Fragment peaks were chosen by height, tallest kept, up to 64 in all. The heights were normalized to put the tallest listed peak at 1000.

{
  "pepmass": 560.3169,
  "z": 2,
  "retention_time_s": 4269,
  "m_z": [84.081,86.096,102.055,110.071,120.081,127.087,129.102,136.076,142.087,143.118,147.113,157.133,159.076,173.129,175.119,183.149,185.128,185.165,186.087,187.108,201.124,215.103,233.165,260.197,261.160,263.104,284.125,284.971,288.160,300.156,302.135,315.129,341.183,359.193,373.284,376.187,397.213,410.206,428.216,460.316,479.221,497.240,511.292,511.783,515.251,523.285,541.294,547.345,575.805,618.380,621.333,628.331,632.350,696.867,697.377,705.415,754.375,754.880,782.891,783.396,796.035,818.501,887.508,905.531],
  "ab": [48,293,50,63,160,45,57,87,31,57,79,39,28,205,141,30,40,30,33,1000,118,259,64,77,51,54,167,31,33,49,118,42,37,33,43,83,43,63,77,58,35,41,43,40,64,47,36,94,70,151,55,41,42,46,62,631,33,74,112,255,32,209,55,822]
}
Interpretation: DVSLSASSILK
Certainty: confident
Modified residues: none
Molecular formula: C48H86N12O18
Theoretical neutral mass: 1118.6183 Da
Precursor error: +0.8 ppm
From protein: Transcription factor/nuclear export subunit 2 (TGME49_270930, S8F4P7)
Taxon: Toxoplasma gondii
Measured neutral mass: 1118.619 Da
Residues the ladder does not order: D1-V2
Ions assigned: {"K-NH3 immonium": 84.08, "L/I immonium": 86.10, "y1-H2O": 129.10, "y1": 147.11, "int. SA": 159.08, "int. SL-CO": 173.13, "a2": 187.11, "int. SL": 201.12, "b2": 215.10, "y2": 260.20, "b3-H2O": 284.13, "b3": 302.14, "int. SLSA": 359.19, "y3": 373.28, "b4-H2O": 397.21, "y4": 460.32, "y5": 547.35, "y6": 618.38, "y7": 705.42, "y8": 818.50, "y9": 905.53}

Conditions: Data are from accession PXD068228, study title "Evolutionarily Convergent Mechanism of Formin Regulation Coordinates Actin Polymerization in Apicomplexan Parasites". The sample was obtained from Toxoplasma gondii ME49. Conditions of this sample: strain: ME49; extract: in-gel tryptic digest. The protein sample was treated with trypsin for digestion. The experiment used Orbitrap Eclipse as its mass spectrometer.